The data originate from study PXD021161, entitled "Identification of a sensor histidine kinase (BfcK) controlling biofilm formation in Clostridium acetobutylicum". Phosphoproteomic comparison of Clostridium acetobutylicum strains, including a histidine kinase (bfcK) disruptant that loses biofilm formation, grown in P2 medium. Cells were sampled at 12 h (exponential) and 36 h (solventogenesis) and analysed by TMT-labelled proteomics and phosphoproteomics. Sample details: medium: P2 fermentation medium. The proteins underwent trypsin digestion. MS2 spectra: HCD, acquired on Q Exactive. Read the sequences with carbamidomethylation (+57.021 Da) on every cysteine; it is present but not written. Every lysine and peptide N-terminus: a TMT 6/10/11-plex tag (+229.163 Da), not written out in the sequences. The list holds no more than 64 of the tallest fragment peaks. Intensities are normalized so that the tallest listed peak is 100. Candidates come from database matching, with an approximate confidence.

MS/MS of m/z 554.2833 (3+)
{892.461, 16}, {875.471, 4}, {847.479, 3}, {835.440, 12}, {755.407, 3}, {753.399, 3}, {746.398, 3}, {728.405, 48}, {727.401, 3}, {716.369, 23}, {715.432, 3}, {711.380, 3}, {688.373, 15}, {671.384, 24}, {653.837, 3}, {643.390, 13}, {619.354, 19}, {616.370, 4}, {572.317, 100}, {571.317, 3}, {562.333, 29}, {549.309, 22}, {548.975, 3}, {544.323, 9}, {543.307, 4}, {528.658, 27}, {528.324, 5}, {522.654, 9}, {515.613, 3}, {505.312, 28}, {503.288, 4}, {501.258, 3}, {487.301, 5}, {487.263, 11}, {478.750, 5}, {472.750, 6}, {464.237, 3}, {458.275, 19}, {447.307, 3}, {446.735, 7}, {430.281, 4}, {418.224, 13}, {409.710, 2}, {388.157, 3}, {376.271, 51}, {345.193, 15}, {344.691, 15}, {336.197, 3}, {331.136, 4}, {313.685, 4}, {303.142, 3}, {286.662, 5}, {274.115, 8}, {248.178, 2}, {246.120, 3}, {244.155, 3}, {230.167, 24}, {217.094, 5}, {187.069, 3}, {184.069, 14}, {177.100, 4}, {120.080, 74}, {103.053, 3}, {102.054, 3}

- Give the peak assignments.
  y1 = 376.27 | y2 = 505.31 | y3 = 562.33 | y4 = 619.35 | b1 = 345.19 | b2 = 458.28 | b3 = 572.32 | b4 = 671.38 | b5 = 728.41 | b6 = 875.47 | y2-H2O = 487.30 | y2-H2O++ = 244.16 | y5-H3PO4 = 688.37 | y5-H3PO4++ = 344.69 | y6-H3PO4 = 835.44 | y6-H3PO4++ = 418.22 | y7-H3PO4 = 892.46 | y7-H3PO4++ = 446.74 | b5-NH3 = 711.38 | a2 = 430.28 | a3 = 544.32 | a4 = 643.39 | a6 = 847.48 | int. GE = 187.07 | Imm-E = 102.05 | Imm-F = 120.08 | intact tag = 230.17

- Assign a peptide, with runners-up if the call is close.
  DLNVGFS[+79.9663]GGEK - 99%

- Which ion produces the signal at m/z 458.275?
  The m/z 458.275 peak is b2, meaning the first 2 residues (DL), charge 1+.

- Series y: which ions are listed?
  y1, y2, y3 and y4.

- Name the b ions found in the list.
  b1, b2, b3, b4, b5 and b6.

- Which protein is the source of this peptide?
  Iron-regulated ABC transporter ATPase subunit (SufC), VEG296 B.subtilis ortholog (CA_C3288, Q97E28), residues 141 to 151.